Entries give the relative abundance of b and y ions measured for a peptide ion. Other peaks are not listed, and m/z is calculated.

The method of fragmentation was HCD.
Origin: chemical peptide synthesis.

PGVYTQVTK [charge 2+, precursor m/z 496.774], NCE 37
<pre>
moz=147.113 intensity=270 label=y1
moz=155.081 intensity=999 label=b2
moz=248.160 intensity=350 label=y2
moz=254.150 intensity=350 label=b3
moz=347.229 intensity=230 label=y3
moz=417.213 intensity=90 label=b4
moz=475.287 intensity=100 label=y4
moz=518.261 intensity=50 label=b5
moz=576.335 intensity=250 label=y5
moz=646.320 intensity=110 label=b6
moz=739.398 intensity=350 label=y6
moz=745.388 intensity=20 label=b7
moz=838.467 intensity=100 label=y7
moz=895.488 intensity=420 label=y8
</pre>

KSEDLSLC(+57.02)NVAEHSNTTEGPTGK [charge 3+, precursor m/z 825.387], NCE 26
<pre>
moz=147.113 intensity=70 label=y1
moz=204.134 intensity=110 label=y2
moz=402.235 intensity=80 label=y4
moz=459.256 intensity=320 label=y5
moz=460.204 intensity=190 label=b4
moz=564.768 intensity=290 label=y11++
moz=573.288 intensity=100 label=b5
moz=664.807 intensity=120 label=y13++
moz=742.346 intensity=110 label=b13++
moz=785.862 intensity=230 label=b14++
moz=790.394 intensity=100 label=y8
moz=842.883 intensity=80 label=b15++
moz=851.378 intensity=220 label=y16++
moz=904.437 intensity=90 label=y9
moz=951.437 intensity=360 label=y18++
moz=991.469 intensity=280 label=y10
moz=1007.979 intensity=370 label=y19++
moz=1008.452 intensity=480 label=b18++
moz=1047.478 intensity=90 label=b9
moz=1065.492 intensity=280 label=y20++
moz=1128.528 intensity=130 label=y11
moz=1130.013 intensity=250 label=y21++
moz=1164.524 intensity=120 label=b22++
moz=1173.529 intensity=999 label=y22++
moz=1257.571 intensity=90 label=y12
moz=1328.608 intensity=90 label=y13
moz=1346.626 intensity=110 label=b12
</pre>

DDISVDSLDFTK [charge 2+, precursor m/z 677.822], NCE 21
<pre>
moz=147.113 intensity=30 label=y1
moz=231.061 intensity=140 label=b2
moz=248.160 intensity=50 label=y2
moz=344.145 intensity=300 label=b3
moz=395.229 intensity=40 label=y3
moz=431.177 intensity=170 label=b4
moz=506.253 intensity=10 label=y9++
moz=510.256 intensity=90 label=y4
moz=530.246 intensity=50 label=b5
moz=562.795 intensity=230 label=y10++
moz=623.340 intensity=40 label=y5
moz=645.273 intensity=40 label=b6
moz=710.372 intensity=120 label=y6
moz=732.305 intensity=20 label=b7
moz=825.399 intensity=649 label=y7
moz=845.389 intensity=10 label=b8
moz=924.467 intensity=340 label=y8
moz=960.416 intensity=10 label=b9
moz=1011.499 intensity=999 label=y9
moz=1124.583 intensity=70 label=y10
</pre>